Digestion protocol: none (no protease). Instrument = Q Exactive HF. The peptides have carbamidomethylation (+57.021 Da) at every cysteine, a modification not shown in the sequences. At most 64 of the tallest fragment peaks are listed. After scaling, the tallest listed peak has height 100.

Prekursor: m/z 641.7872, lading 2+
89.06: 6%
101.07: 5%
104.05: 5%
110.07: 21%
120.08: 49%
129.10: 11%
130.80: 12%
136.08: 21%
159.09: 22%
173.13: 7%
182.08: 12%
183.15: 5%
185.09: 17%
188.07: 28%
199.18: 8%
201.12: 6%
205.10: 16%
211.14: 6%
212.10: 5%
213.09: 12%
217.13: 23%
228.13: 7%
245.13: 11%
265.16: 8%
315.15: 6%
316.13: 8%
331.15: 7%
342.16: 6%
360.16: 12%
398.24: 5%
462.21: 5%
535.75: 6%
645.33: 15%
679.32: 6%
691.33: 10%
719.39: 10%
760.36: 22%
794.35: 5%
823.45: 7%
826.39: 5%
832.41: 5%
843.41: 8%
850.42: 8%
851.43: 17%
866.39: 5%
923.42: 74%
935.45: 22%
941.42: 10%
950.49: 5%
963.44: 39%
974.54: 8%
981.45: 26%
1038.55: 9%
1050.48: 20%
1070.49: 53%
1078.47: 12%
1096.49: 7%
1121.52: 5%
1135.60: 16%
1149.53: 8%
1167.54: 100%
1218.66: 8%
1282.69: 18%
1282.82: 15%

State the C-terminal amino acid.
Tryptophan, symbol W.

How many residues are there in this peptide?
9 residues long.

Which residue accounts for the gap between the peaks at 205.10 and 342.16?
Here the gap is 137.06, a match for histidine (H) with its residue mass of 137.06.

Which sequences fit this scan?
DPFYDRFHW
Confidence in the match: 0.99

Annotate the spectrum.
imm H 110.07
imm F 120.08
imm Y 136.08
imm W 159.09
a2 185.09
y1 205.10
b2 213.09
internal-PF-CO 217.13
internal-PF 245.13
y2 342.16
b3 360.16
y6(2+) 462.21
y7(2+) 535.75
y4 645.33
internal-PFYDR 679.32
y5 760.36
b6 794.35
internal-PFYDRF 826.39
y6 923.42
b7 941.42
a8 1050.48
y7 1070.49
b8 1078.47
y8-H2O 1149.53
y8 1167.54

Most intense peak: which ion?
The signal at m/z 1167.54 corresponds to y8, namely the last 8 residues (PFYDRFHW), charge 1+.

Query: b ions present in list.
b2, b3, b6, b7 and b8.